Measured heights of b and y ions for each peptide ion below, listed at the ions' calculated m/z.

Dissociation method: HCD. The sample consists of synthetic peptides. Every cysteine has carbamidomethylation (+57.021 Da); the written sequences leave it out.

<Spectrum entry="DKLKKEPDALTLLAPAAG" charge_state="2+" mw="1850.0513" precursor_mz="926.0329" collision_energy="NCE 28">
<productMz>147.076 218.114 244.129 315.166 357.213 386.203 485.308 499.287 569.827 612.372 613.403 620.351 676.893 713.419 733.435 742.446 768.953 804.472 817.480 826.503 839.499 852.998 888.517 954.525 1025.563 1138.647 1239.694 1352.778 1465.862 1536.900</productMz>
<abundance>1 3 4 100 3 23 3 2 2 1 3 8 20 1 31 5 70 1 6 1 1 14 21 3 3 5 2 4 7 13</abundance>
<ion>"y2" "y3" "b2" "y4" "b3" "y5" "b4" "y6" "b10^2" "y7" "b5" "b11^2" "b12^2" "y8" "b13^2" "b6" "b14^2" "y16^2" "b15^2" "y9" "b7" "b16^2" "b17^2" "b8" "b9" "b10" "b11" "b12" "b13" "b14"</ion>
</Spectrum>

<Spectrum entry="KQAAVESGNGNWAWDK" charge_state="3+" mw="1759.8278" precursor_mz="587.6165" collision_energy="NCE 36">
<productMz>147.113 257.161 262.140 328.198 386.203 399.235 448.219 498.303 519.256 627.346 705.336 714.378 771.400 819.378 876.400 1056.507</productMz>
<abundance>100 16 84 9 9 49 83 69 66 39 34 8 14 10 35 14</abundance>
<ion>"y1" "b2" "y2" "b3" "b8^2" "b4" "y3" "b5" "y4" "b6" "y5" "b7" "b8" "y6" "y7" "b11"</ion>
</Spectrum>

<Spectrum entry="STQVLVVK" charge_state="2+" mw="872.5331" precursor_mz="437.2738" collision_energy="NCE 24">
<productMz>147.113 189.087 229.670 246.181 317.146 343.234 345.250 393.758 416.214 458.334 529.298 557.402 628.366 685.461 727.435 786.508</productMz>
<abundance>18 51 1 21 8 11 14 17 7 25 4 53 3 100 1 4</abundance>
<ion>"y1" "b2" "y4^2" "y2" "b3" "y6^2" "y3" "y7^2" "b4" "y4" "b5" "y5" "b6" "y6" "b7" "y7"</ion>
</Spectrum>

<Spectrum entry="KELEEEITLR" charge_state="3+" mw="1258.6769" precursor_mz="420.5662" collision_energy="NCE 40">
<productMz>175.119 195.129 251.671 258.145 288.203 371.229 389.251 500.271 502.335 629.314 631.377 758.357 760.420</productMz>
<abundance>59 1 1 8 27 14 100 9 41 8 9 5 1</abundance>
<ion>"y1" "y3^2" "y4^2" "b2" "y2" "b3" "y3" "b4" "y4" "b5" "y5" "b6" "y6"</ion>
</Spectrum>

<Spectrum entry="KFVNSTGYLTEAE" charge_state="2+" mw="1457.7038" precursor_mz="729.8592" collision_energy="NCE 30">
<productMz>148.060 219.098 276.171 348.140 367.695 375.239 489.282 505.769 556.293 562.272 576.314 620.814 677.362 734.383 782.357 897.446 1010.531 1111.578 1240.621 1311.658</productMz>
<abundance>71 100 3 10 1 13 5 6 21 5 6 5 8 17 1 52 48 19 19 4</abundance>
<ion>"y1" "y2" "b2" "y3" "b7^2" "b3" "b4" "b9^2" "b10^2" "y5" "b5" "b11^2" "b6" "b7" "y7" "b8" "b9" "b10" "b11" "b12"</ion>
</Spectrum>

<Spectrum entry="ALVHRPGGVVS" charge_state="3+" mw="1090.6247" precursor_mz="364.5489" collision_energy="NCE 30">
<productMz>106.050 185.128 205.118 284.197 361.208 366.219 394.730 421.256 444.264 493.798 577.357 788.453 887.521</productMz>
<abundance>100 42 4 4 1 3 77 6 48 2 19 45 39</abundance>
<ion>"y1" "b2" "y2" "b3" "y4" "b7^2" "b8^2" "b4" "b9^2" "b10^2" "b5" "b8" "b9"</ion>
</Spectrum>

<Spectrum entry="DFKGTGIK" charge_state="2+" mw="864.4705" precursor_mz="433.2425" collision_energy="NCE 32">
<productMz>147.113 260.197 263.103 302.195 317.218 375.729 418.266 448.219 475.287 603.382 606.288 719.372 750.451</productMz>
<abundance>56 6 6 21 10 67 6 3 100 78 13 6 3</abundance>
<ion>"y1" "y2" "b2" "y6^2" "y3" "y7^2" "y4" "b4" "y5" "y6" "b6" "b7" "y7"</ion>
</Spectrum>

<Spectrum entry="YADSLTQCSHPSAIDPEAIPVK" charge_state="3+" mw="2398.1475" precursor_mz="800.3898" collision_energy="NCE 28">
<productMz>147.113 235.108 246.181 343.234 350.135 377.229 437.167 456.318 527.355 550.251 618.845 651.298 687.375 730.891 753.451 810.906 823.859 868.477 874.935 925.459 972.426 982.001 1025.517 1083.031 1118.549 1139.631 1236.683</productMz>
<abundance>16 69 3 100 41 3 17 5 5 12 10 4 5 5 49 22 3 7 20 84 3 24 31 68 22 4 23</abundance>
<ion>"y1" "b2" "y2" "y3" "b3" "y7^2" "b4" "y4" "y5" "b5" "y12^2" "b6" "y13^2" "y14^2" "y7" "y15^2" "b15^2" "y8" "y16^2" "y17^2" "b18^2" "y18^2" "y19^2" "y20^2" "y21^2" "y11" "y12"</ion>
</Spectrum>

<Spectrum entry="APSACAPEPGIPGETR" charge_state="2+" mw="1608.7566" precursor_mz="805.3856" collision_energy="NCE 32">
<productMz>169.097 175.119 256.129 276.167 327.166 413.725 462.231 487.197 526.772 558.234 559.283 562.291 655.287 672.367 729.389 769.867 784.329 826.442 938.404 955.484 1051.488 1052.537 1123.574 1283.605 1354.642 1441.674</productMz>
<abundance>8 9 16 12 9 4 2 15 1 15 46 1 1 2 3 3 4 58 1 5 4 100 24 15 6 10</abundance>
<ion>"b2" "y1" "b3" "y2" "b4" "y8^2" "y4" "b5" "y10^2" "b6" "y5" "y11^2" "b7" "y6" "y7" "y15^2" "b8" "y8" "b10" "y9" "b11" "y10" "y11" "y12" "y13" "y14"</ion>
</Spectrum>

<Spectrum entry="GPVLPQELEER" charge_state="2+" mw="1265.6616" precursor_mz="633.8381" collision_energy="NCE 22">
<productMz>155.081 175.119 254.150 304.162 367.234 433.204 450.725 464.287 507.267 546.288 556.801 592.345 605.327 675.331 721.388 803.389 834.472 900.442 963.515 1013.526 1092.557 1112.595</productMz>
<abundance>6 1 29 2 33 2 11 1 12 1 1 1 2 1 1 2 1 100 1 16 1 4</abundance>
<ion>"b2" "y1" "b3" "y2" "b4" "y3" "y7^2" "b5" "y8^2" "y4" "y9^2" "b6" "y10^2" "y5" "b7" "y6" "b8" "y7" "b9" "y8" "b10" "y9"</ion>
</Spectrum>

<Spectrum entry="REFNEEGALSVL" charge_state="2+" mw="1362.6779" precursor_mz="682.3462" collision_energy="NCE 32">
<productMz>132.102 231.170 286.151 318.202 403.177 431.286 431.688 433.219 467.207 523.749 547.262 567.265 676.305 805.348 862.369 933.406 1046.490 1133.522 1232.591</productMz>
<abundance>7 19 2 3 8 1 22 2 14 3 6 11 13 23 56 100 32 38 7</abundance>
<ion>"y1" "y2" "b2" "y3" "b6^2" "y4" "b7^2" "b3" "b8^2" "b9^2" "b4" "b10^2" "b5" "b6" "b7" "b8" "b9" "b10" "b11"</ion>
</Spectrum>